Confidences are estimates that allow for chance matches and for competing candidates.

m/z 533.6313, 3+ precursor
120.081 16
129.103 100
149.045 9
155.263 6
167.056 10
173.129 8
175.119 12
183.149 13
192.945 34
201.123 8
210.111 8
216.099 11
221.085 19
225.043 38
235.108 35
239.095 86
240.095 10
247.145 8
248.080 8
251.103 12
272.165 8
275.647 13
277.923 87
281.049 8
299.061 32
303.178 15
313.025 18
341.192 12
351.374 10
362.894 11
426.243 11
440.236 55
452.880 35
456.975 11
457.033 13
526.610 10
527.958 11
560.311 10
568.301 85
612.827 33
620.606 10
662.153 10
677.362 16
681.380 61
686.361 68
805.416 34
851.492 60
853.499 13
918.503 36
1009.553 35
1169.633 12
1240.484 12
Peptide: KVFSQSAGLIQHQR - 99%
Formula: C70H115N23O20
Monoisotopic mass: 1597.8689 Da
Matched intensity: 48%
Protein: Zinc finger and SCAN domain-containing protein 9 (ZSCAN9, O15535)
Organism: Homo sapiens
Measured neutral mass: 1597.872 Da
Residues whose order the peaks leave open: K1-V2, S4-Q5
Marked peaks: immonium F (120.081); y1 (175.119); int SQ (216.099); int FS (235.108); int VF (247.145); y2 (303.178); y5++ (341.192); y7++ (426.243); y3 (440.236); p-NH3+++ (527.958); y10-H2O++ (560.311); y4 (568.301); y11++ (612.827); b6 (677.362); y5 (681.380); y12++ (686.361); b8 (805.416); y7 (851.492); b9 (918.503); y9 (1009.553)

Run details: The sample was sourced from Homo sapiens. Precursors were fragmented using HCD.